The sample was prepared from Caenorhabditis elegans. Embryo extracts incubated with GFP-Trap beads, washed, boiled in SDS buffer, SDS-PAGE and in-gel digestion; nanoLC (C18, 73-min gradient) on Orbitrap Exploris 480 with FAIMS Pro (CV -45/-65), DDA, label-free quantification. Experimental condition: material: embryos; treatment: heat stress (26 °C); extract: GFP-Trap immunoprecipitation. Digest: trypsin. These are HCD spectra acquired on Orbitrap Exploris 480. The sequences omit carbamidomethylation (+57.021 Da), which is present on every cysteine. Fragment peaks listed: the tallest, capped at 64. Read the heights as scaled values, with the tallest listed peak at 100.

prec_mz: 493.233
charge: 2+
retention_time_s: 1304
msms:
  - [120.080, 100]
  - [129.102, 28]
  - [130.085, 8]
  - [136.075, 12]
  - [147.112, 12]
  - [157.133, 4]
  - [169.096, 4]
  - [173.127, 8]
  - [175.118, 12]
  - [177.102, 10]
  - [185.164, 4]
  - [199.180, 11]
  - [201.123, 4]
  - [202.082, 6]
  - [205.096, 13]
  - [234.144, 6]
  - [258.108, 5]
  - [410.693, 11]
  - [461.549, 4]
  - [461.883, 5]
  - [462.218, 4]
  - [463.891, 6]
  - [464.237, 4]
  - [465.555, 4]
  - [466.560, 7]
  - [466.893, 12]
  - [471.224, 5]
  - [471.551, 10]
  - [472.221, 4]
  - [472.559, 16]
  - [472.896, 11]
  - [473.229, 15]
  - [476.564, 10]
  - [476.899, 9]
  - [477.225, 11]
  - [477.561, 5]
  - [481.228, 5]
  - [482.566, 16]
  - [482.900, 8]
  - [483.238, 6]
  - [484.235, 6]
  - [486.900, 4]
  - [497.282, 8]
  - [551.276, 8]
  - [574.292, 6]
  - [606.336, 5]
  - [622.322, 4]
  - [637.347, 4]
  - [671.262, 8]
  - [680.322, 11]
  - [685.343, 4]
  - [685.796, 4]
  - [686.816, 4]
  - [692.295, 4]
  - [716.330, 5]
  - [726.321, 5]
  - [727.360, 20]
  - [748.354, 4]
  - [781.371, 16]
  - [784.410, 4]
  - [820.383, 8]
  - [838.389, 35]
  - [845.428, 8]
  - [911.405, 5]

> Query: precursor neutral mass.
984.451 Da, calculated as (m/z − 1.00728) × 2.

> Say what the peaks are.
y1+ +K	147.112
y4+ +EQF	551.276
y5+ +E	680.322
y6+ +T	781.371
y7+ +G	838.389
b2+ +FG	205.096
y1-H2O+	129.102
y1-NH3+	130.085
y7-H2O+	820.383
y7-H2O++	410.693
a2+	177.102
immonium F	120.080

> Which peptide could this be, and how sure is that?
FGTEEQFK [99%]

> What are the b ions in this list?
b2.

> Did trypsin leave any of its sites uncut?
Missed sites: 0.

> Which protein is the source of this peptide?
alpha-glucosidase (atgp-1, Q9XVU3), residues 170 to 177.